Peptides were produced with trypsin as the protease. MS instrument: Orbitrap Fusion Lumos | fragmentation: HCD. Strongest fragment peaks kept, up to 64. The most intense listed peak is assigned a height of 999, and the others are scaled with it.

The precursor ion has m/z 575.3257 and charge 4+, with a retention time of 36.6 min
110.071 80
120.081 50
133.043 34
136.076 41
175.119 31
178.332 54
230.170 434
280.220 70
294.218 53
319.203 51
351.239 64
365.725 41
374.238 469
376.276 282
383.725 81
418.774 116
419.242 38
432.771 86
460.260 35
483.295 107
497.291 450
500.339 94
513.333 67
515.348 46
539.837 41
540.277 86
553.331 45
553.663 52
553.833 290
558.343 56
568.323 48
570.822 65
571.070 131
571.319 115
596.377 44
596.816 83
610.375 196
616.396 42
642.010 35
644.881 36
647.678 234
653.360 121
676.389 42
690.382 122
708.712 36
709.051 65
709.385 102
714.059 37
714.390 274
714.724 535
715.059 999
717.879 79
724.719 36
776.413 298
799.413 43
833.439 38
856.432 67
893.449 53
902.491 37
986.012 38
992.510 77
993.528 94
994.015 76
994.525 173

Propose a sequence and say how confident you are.
(+229.16)-K(+229.16)NYELLC(+57.02)GDNTRK(+229.16)
Match confidence: 0.99

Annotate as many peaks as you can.
133.04 → imm C(cam)
136.08 → imm Y
230.17 → whole tag
294.22 → b1 2+
351.24 → b2 2+
365.73 → y4-NH3 2+
374.24 → y4 2+
376.28 → y1
432.77 → b3 2+
460.26 → y6 2+
497.29 → b4 2+
515.35 → y2-NH3
540.28 → y7 2+
553.83 → b5 2+
570.82 → precursor-H2O 4+
571.07 → precursor-NH3 4+
571.32 → precursor-NH3 4+ isotope
596.82 → y8 2+
610.38 → b6 2+
616.40 → y3-NH3
653.36 → y9 2+
717.88 → y10 2+
776.41 → b9 2+
799.41 → y11 2+
833.44 → b10 2+
856.43 → y12 2+
902.49 → y6-NH3